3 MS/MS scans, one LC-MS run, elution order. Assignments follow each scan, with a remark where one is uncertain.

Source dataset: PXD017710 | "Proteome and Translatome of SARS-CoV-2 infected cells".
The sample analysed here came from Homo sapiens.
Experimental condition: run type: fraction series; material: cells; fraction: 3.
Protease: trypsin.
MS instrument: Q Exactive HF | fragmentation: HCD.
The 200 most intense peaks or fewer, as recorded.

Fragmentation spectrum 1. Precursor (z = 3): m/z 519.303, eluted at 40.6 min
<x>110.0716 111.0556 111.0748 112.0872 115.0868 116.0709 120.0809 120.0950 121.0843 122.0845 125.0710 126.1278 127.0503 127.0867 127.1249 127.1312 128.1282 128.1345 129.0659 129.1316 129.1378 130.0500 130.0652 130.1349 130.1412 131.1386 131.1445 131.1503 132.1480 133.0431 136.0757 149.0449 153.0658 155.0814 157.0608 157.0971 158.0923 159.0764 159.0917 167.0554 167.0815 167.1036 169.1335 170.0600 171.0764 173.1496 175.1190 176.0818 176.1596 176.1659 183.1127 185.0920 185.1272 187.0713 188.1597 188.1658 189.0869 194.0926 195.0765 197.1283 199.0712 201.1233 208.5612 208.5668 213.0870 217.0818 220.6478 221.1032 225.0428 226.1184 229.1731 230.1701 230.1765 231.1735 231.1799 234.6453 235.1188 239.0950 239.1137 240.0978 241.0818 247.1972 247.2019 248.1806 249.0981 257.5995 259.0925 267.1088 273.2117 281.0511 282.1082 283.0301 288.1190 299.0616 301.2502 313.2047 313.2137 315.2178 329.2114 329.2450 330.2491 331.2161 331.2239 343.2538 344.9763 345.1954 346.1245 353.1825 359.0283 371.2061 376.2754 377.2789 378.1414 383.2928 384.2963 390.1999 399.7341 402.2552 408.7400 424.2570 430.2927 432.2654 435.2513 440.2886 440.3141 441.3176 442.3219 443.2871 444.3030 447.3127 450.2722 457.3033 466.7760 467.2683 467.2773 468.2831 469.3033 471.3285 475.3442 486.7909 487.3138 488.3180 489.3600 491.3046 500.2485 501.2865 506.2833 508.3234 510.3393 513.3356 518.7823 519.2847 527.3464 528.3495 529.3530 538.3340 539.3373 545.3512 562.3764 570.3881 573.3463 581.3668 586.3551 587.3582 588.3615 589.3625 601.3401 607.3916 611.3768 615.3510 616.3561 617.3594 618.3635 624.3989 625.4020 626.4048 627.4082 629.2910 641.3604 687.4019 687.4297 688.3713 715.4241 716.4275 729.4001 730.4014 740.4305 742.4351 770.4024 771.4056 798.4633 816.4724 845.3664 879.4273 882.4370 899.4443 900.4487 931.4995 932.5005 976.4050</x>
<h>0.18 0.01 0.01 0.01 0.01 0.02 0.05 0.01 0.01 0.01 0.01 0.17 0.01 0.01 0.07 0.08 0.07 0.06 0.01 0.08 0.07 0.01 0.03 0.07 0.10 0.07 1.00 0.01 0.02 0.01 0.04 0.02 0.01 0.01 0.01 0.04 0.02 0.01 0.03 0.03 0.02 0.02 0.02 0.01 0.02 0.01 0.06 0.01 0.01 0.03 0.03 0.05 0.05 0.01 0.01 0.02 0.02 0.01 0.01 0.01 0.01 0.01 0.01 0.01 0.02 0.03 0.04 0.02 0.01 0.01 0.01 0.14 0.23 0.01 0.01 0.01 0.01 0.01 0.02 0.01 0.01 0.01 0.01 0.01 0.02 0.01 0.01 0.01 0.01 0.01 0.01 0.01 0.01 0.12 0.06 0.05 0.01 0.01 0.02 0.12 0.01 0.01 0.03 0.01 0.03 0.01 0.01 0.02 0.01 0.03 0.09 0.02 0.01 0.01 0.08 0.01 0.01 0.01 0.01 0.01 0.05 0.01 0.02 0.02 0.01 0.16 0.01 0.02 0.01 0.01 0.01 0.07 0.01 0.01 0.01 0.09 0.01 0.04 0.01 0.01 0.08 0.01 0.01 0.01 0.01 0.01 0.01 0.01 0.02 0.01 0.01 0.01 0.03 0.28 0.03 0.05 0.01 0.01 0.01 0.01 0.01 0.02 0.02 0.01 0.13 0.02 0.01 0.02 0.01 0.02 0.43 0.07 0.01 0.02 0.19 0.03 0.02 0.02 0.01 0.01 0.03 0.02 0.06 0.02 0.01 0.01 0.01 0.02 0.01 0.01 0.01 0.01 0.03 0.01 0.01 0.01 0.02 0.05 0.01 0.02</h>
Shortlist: no reliable match

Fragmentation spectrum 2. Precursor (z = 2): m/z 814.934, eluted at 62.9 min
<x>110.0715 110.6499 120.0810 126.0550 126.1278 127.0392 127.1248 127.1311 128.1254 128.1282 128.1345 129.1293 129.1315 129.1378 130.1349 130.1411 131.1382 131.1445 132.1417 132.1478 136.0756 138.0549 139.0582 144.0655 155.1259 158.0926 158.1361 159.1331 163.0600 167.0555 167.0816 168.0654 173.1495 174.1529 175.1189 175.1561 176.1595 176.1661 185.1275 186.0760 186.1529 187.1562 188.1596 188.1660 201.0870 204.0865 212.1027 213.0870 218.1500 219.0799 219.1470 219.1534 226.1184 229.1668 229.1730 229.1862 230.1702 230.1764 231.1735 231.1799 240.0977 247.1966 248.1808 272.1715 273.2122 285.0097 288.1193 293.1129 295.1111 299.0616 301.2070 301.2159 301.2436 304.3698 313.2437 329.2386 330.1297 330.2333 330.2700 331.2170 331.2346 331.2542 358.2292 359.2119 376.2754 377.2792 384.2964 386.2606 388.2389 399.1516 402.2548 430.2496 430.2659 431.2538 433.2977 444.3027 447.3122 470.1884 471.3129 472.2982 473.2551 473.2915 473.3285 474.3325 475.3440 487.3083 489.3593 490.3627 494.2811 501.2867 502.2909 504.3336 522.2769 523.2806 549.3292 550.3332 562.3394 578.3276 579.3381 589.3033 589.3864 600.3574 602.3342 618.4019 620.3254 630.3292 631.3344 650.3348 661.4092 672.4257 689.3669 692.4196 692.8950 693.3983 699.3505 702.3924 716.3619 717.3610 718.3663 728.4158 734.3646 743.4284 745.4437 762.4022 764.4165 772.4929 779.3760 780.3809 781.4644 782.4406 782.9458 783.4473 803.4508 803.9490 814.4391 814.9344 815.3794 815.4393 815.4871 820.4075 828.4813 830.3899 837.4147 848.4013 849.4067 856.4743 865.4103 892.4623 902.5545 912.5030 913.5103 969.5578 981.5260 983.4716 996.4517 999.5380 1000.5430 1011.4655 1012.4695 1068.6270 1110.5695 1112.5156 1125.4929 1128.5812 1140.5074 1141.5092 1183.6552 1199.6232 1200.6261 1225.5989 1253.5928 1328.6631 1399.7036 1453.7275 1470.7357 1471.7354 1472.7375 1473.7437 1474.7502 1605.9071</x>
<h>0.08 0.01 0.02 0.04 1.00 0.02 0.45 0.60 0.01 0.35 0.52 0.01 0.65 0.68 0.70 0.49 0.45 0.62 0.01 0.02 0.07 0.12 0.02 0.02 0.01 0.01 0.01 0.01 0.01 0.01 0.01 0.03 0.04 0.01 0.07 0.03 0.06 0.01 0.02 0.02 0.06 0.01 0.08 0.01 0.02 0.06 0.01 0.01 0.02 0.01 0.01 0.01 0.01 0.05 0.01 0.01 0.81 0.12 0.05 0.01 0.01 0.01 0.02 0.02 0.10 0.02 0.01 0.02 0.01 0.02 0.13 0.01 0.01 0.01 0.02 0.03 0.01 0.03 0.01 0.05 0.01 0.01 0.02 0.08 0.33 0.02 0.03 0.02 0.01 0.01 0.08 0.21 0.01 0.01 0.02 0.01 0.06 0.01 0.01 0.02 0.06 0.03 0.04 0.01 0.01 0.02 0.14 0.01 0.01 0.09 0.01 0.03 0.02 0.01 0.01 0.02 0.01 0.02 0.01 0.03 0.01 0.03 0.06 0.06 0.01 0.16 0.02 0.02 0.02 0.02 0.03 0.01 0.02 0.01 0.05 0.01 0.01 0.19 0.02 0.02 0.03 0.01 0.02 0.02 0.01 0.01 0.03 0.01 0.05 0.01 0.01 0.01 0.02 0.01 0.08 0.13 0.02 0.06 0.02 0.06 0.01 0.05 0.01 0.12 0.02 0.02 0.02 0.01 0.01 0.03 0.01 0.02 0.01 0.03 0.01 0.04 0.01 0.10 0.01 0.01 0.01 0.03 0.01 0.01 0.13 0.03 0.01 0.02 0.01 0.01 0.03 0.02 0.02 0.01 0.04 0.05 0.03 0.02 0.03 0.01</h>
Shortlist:
* [TMT6plex]-EC[Carbamidomethyl]TVEYELK[TMT6plex] (0.60)
Labelled peaks: 376.28 (y1) | 489.36 (y2) | 618.40 (y3) | 781.46 (y4) | 359.21 (b1) | 848.40 (b5) | 1011.47 (b6) | 1140.51 (b7) | 1253.59 (b8) | 830.39 (b5-H2O) | 331.22 (a1) | 820.41 (a5) | 983.47 (a6) | 1112.52 (a7) | 1225.60 (a8) | 814.93 (prec²⁺) | 136.08 (imm. Y) | 230.17 (intact tag) | 126.13 (reporter) | 127.12 (reporter) | 127.13 (reporter) | 128.13 (reporter) | 128.13 (reporter) | 128.13 (reporter) | 129.13 (reporter) | 129.13 (reporter) | 129.14 (reporter) | 130.13 (reporter) | 130.14 (reporter) | 131.14 (reporter) | 131.14 (reporter) | 132.14 (reporter M+1) | 132.15 (reporter M+1) | 231.17 (intact tag M+1) | 377.28 (y1 M+1) | 490.36 (y2 M+1) | 815.44 (prec²⁺ M+1) | 849.41 (b5 M+1) | 1012.47 (b6 M+1) | 1141.51 (b7 M+1)
Apparently also in the isolation window: [TMT6plex]-ELQQQLVDAK[TMT6plex], charge 2, m/z 815.48; its peaks: 447.31 (y2) | 472.30 (b2) | 562.34 (y3) | 600.36 (b3) | 661.41 (y4) | 728.42 (b4) | 856.47 (b5) | 902.55 (y6) | 969.56 (b6) | 1068.63 (b7) | 1183.66 (b8)

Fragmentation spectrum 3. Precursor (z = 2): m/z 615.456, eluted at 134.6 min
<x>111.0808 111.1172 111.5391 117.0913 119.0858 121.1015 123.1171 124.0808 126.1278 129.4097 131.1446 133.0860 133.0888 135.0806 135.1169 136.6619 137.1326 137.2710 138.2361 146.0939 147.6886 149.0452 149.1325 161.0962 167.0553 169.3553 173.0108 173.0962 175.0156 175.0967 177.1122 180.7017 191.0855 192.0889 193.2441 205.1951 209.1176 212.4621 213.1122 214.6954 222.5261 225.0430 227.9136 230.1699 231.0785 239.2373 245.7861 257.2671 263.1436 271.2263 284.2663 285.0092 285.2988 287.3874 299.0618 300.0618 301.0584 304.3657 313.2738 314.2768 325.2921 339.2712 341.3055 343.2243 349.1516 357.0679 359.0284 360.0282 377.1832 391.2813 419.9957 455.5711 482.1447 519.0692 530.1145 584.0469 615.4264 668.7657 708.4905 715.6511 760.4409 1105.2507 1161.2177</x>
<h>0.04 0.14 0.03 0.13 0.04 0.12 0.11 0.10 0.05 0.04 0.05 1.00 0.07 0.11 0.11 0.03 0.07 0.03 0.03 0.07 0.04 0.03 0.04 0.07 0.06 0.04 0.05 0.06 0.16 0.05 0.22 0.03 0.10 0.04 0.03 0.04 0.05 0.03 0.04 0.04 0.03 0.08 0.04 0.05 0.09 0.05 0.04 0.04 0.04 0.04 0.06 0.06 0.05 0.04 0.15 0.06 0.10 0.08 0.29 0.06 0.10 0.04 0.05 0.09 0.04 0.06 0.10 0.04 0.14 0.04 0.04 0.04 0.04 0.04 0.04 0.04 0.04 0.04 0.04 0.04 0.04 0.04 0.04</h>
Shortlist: unknown